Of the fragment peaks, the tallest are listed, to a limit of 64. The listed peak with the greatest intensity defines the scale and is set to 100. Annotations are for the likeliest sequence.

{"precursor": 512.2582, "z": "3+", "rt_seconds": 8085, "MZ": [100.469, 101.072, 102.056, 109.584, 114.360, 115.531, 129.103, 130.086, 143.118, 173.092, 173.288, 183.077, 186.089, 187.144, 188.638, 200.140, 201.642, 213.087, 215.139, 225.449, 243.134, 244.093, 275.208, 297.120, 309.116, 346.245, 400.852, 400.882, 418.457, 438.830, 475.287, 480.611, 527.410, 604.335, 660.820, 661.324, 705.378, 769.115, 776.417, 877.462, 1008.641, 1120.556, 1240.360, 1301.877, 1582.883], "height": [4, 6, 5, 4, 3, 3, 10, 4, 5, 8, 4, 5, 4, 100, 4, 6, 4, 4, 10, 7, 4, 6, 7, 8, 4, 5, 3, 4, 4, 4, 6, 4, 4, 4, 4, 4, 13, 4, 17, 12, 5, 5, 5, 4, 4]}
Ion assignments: immonium E 102.056, y1-H2O 129.103, y1-NH3 130.086, int(TA) 173.092, int(AN) 186.089, a2 187.144, int(AK) 200.140, b2 215.139, int(IE) 243.134, int(NE) 244.093, y2 275.208, y3 346.245, y4 475.287, y5 604.335, y12(2+) 660.820, y12(2+) isotope 661.324, y6 705.378, y7 776.417, y8 877.462, y10 1120.556
Best hit: TIEANETATEEAKK
Probability: 99%
Mods: none
Chemical formula: C63H107N17O27
Calculated mass: 1533.7522 Da
Share of listed intensity explained: 68%
Backbone bonds with an ion: 9 of 13
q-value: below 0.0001
Neutral mass: 1533.753 Da

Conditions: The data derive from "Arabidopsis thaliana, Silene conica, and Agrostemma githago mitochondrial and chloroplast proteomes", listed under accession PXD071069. Sample details: organism: Arabidopsis thaliana; strain: Col-0; material: purified chloroplasts from rosette leaves; time: about 9 weeks after sowing; medium: potting mix, short day (10 h light); extract: PreOmics iST lysis, S-trap tryptic digest. The protease here was trypsin. Spectra were recorded on Q Exactive HF using HCD fragmentation.